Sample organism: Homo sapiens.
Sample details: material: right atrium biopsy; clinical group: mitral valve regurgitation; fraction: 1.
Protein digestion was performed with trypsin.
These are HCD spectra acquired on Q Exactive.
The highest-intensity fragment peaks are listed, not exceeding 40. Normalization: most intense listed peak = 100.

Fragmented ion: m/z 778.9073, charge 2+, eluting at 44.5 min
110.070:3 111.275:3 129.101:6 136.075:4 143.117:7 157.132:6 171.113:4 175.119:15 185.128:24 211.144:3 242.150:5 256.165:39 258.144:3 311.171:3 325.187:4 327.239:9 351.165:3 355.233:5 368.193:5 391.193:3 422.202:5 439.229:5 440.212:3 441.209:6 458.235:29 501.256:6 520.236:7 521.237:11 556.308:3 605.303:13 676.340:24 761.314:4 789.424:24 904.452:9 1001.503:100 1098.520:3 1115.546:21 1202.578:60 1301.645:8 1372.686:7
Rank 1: IAAVSNPDIAFPGER
Conf.: 0.99
Modifications: none
Formula: C69H109N19O22
Explained intensity: 86%
Backbone bonds with an ion: 11 of 14
Protein: Protein unc-45 homolog B (UNC45B, Q8IWX7)
Observed mass: 1555.800 Da
Residues the ladder does not order: I1-A2, P12-E14
Identified fragments:
y9: 1001.503
y11: 1202.578
b3: 256.165
y4: 458.235
y6: 676.340
b2: 185.128
y7: 789.424
y10: 1115.546
y1: 175.119
y5: 605.303
a4: 327.239
y8: 904.452
y12: 1301.645
internal AV-CO: 143.117
y13: 1372.686
y4-NH3: 441.209
y9 2+: 501.256
a2: 157.132
b4: 355.233
internal AAV: 242.150
internal AV: 171.113
y10-NH3: 1098.520
internal NPDI: 440.212
b6: 556.308
internal AVS: 258.144